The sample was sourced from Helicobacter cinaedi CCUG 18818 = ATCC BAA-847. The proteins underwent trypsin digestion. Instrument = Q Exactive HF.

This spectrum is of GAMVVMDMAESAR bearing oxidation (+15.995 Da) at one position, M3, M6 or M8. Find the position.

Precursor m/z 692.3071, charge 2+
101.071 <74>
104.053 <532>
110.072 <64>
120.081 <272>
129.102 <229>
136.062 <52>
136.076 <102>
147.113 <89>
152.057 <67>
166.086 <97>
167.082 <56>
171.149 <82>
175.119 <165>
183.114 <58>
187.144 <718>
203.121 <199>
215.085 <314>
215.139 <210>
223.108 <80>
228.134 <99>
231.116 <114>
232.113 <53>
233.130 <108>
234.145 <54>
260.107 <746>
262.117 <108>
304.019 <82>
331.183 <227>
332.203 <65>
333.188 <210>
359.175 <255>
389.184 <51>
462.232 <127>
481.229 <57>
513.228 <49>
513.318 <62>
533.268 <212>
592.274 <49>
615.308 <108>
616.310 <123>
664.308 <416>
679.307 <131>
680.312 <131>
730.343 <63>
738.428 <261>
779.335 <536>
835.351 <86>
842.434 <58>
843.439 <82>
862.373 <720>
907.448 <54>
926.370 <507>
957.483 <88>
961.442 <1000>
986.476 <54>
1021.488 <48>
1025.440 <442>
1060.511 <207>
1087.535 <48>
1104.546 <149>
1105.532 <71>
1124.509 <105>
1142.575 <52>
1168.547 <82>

When tested against y6 at 664.308 and y7 at 779.335, the placement at M6 holds and the placement at M8 does not. b3 at 260.107, y8 at 926.370 and y9 at 1025.440 can be explained by M6 but not by M3. With the modification at M6, the peptide reads GAMVVM(+15.99)DMAESAR.

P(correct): 0.99
Fragment annotation: {"961.442": "y9-CH4SO", "260.107": "b3", "862.373": "y8-CH4SO", "779.335": "y7", "104.053": "immonium M", "926.370": "y8", "1025.440": "y9", "664.308": "y6", "359.175": "b4", "331.183": "a4", "533.268": "y5", "333.188": "y3", "1060.511": "y10-CH4SO", "175.119": "y1", "462.232": "y4", "1124.509": "y10", "101.071": "a2", "232.113": "a3", "513.228": "y9++"}